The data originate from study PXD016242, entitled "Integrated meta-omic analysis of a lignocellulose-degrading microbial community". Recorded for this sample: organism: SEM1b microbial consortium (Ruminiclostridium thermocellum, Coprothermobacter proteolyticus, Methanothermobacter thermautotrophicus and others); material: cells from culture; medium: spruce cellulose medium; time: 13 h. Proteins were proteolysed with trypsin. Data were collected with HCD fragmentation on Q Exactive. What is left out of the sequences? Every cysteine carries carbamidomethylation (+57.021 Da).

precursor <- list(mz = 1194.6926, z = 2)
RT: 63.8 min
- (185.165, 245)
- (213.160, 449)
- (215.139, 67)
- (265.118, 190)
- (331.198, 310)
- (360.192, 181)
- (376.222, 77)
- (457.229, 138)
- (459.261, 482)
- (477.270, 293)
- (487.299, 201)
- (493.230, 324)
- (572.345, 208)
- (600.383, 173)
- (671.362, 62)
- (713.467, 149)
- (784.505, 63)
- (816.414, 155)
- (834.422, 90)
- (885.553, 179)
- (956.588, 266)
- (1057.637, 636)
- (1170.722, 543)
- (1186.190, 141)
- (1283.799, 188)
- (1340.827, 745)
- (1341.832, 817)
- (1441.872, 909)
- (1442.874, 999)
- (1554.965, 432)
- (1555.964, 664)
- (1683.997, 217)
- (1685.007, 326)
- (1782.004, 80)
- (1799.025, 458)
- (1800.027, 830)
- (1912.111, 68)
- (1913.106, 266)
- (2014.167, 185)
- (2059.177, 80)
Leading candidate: VLYTIDELTGLITATALLRPSK (prob. 99%)
PTMs: none; Molecular formula: C109H186N26O33; Theoretical neutral mass: 2387.3676 Da; Explained intensity: 92%; From protein: Metal dependent phosphohydrolase (TEPIRE1_0773, F4LWJ8); Location: 109-130; Protein's organism: Tepidanaerobacter acetatoxydans; Order not fixed by the main ion series: V1-L2, P20-K22
Explained peaks: y3 331.198, y4 487.299, y5 600.383, y6 713.467, y7 784.505, y8 885.553, y9 956.588, y10 1057.637, y11 1170.722, y12 1283.799, y13 1340.827, y14 1441.872, y15 1554.965, y16 1683.997, y17 1799.025, y18 1912.111, b2 213.160, b3 376.222, b4 477.270, b7 834.422, y17-NH3 1782.004, b4-H2O 459.261, b5-H2O 572.345, b7-H2O 816.414, a2 185.165, int TI 215.139, int YT 265.118, int YTID 493.230, y13 iso1 1341.832, y14 iso1 1442.874, y15 iso1 1555.964, y16 iso1 1685.007, y17 iso1 1800.027